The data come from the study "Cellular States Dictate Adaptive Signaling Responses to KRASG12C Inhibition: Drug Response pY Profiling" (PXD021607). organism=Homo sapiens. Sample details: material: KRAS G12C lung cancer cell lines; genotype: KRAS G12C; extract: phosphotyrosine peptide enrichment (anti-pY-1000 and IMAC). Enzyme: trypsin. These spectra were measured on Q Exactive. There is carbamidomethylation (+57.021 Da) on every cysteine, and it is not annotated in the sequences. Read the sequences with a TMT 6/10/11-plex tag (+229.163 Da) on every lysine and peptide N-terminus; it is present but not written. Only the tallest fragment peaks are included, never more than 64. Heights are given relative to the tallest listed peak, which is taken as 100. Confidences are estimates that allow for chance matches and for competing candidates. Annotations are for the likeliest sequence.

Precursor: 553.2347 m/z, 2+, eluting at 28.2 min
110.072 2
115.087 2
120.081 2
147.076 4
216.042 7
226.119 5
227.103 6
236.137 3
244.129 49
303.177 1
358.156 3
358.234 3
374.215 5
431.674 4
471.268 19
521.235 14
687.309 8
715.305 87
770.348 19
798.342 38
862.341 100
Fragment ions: 147.076 [y(1) +Q]; 244.129 [y(2) +P]; 358.234 [b(1) +Q]; 715.305 [b(4) +GGY[+79.9663]]; 862.341 [b(5) +M[+15.9949]]; 226.119 [y(2)-H2O]; 227.103 [y(2)-NH3]; 798.342 [b(5)-CH4SO]; 687.309 [a(4)]; 521.235 [p-CH4SO(2+)]; 216.042 [Imm-Y(ph)]
Putative IDs:
1. QGGY[+79.9663]M[+15.9949]PQ (0.99)
PTMs: phosphorylation on Y4 and oxidation on M5
Elemental formula: C41[13C]4H70N10[15N]O17PS
Calculated mass: 1104.4514 Da
Precursor error: +3.1 ppm
Matched intensity: 84%
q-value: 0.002
Measured neutral mass: 1104.455 Da
Residues whose order the peaks leave open: G2-Y4